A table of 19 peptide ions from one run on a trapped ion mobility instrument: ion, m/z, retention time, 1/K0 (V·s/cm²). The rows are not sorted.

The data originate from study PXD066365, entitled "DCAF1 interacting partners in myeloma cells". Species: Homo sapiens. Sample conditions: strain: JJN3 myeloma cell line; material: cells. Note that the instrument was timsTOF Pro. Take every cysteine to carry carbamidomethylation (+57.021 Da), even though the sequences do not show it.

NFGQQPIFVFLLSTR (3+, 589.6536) RT 111.6 min; 1/K0 = 0.867
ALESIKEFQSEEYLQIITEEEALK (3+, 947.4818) RT 104.2 min; 1/K0 = 1.116
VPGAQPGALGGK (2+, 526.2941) RT 72.2 min; 1/K0 = 0.857
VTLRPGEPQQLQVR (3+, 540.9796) RT 54.9 min; 1/K0 = 0.791
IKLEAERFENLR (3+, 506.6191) RT 59.5 min; 1/K0 = 0.826
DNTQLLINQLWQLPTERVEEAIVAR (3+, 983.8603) RT 113.9 min; 1/K0 = 1.037
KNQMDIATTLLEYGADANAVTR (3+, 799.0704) RT 98.5 min; 1/K0 = 0.925
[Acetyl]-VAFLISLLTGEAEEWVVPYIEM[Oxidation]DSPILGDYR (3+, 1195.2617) RT 105.7 min; 1/K0 = 1.129
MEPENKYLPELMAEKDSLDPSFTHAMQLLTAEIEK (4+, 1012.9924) RT 110.5 min; 1/K0 = 1.086
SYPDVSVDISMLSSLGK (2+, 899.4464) RT 104.6 min; 1/K0 = 1.105
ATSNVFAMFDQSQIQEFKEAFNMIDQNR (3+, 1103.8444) RT 113.5 min; 1/K0 = 1.068
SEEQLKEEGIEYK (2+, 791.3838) RT 46.5 min; 1/K0 = 1.003
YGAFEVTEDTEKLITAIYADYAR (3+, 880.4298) RT 115.0 min; 1/K0 = 0.997
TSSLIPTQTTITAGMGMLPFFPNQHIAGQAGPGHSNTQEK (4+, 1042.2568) RT 102.9 min; 1/K0 = 1.150
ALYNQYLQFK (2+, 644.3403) RT 82.9 min; 1/K0 = 0.948
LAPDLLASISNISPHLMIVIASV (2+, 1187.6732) RT 118.9 min; 1/K0 = 1.344
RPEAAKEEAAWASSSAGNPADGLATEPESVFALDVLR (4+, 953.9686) RT 101.3 min; 1/K0 = 1.151
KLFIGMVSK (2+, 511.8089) RT 56.2 min; 1/K0 = 0.841
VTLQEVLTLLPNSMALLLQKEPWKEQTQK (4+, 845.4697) RT 117.2 min; 1/K0 = 1.066